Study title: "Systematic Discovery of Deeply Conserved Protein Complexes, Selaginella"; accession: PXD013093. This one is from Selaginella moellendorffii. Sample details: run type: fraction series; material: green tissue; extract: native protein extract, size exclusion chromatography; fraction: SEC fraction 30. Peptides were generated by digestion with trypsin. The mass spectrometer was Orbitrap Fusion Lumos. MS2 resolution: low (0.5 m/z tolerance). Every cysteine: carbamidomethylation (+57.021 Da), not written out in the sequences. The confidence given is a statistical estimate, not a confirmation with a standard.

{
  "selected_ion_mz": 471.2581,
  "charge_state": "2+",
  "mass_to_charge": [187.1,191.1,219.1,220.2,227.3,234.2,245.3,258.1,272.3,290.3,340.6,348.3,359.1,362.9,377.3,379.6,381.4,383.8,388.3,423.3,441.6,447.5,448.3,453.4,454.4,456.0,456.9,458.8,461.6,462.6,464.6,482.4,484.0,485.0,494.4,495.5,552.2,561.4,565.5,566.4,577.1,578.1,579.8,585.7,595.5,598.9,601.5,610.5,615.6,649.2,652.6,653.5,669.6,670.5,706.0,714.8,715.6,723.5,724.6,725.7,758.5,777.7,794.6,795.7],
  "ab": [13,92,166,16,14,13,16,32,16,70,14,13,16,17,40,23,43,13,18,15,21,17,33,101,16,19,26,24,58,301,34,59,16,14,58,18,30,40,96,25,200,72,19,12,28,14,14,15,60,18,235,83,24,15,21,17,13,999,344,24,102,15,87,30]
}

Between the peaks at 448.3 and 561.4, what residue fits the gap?
Taking the difference yields 113.1, in agreement with leucine or isoleucine (L/I), residue mass 113.1.

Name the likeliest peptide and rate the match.
  FAASALFSK: 0.99

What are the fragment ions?
381.4,y3 +FSK
494.4,y4 +L
565.5,y5 +A
652.6,y6 +S
723.5,y7 +A
794.6,y8 +A
219.1,b2 +FA
290.3,b3 +A
377.3,b4 +S
448.3,b5 +A
561.4,b6 +L
191.1,a2
462.6,precursor-H2O++
495.5,y4 13C
566.4,y5 13C
653.5,y6 13C
724.6,y7 13C